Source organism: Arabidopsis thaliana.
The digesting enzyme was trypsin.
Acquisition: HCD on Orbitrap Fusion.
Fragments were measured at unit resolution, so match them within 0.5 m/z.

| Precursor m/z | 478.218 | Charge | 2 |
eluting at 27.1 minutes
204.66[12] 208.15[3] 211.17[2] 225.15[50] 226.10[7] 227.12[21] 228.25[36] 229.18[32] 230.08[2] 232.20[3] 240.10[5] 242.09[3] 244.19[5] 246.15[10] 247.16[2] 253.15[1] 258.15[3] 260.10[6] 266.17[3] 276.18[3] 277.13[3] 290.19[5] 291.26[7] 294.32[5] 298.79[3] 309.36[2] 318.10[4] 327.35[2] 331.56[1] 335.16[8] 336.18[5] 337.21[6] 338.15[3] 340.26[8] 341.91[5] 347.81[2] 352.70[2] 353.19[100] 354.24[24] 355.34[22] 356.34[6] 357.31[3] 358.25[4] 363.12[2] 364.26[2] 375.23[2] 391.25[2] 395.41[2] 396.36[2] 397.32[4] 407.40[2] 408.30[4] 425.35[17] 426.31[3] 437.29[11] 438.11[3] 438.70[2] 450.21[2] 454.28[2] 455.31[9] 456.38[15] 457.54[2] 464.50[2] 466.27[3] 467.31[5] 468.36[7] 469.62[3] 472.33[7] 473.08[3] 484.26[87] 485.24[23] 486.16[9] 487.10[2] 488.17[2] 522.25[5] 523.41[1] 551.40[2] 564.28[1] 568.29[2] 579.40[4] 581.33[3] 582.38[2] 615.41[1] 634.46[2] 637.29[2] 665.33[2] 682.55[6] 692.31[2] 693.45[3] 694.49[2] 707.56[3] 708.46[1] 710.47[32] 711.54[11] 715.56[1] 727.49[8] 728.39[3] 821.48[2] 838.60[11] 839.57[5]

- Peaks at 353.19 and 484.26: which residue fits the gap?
  Delta = 131.07; match: methionine (M) (residue mass 131.04).

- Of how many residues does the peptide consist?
  Residue count: 8.

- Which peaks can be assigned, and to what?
  m/z 246.15: y2+ +QV
m/z 472.33: y4+ +PE
m/z 225.15: b2+ +SH
m/z 353.19: b3+ +Q
m/z 484.26: b4+ +M
m/z 581.33: b5+ +P
m/z 710.47: b6+ +E
m/z 228.25: y2-H2O+
m/z 358.25: y3-NH3+
m/z 455.31: y4-NH3+
m/z 335.16: b3-H2O+
m/z 466.27: b4-H2O+
m/z 467.31: b4-NH3+
m/z 354.24: b3+ 13C
m/z 485.24: b4+ 13C
m/z 711.54: b6+ 13C

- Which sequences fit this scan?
  SHQMPEQV
Estimated confidence: 99%

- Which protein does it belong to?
  Clathrin heavy chain 1 (CHC1, Q0WNJ6), residues 107 to 114 (not unique: other genes encoding it, 3).

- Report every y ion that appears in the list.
  y2 and y4.

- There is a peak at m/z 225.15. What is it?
  The peak at m/z 225.15 belongs to b2+, i.e. the first 2 residues (SH), charge 1+.

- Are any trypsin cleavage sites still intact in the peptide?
  There are none.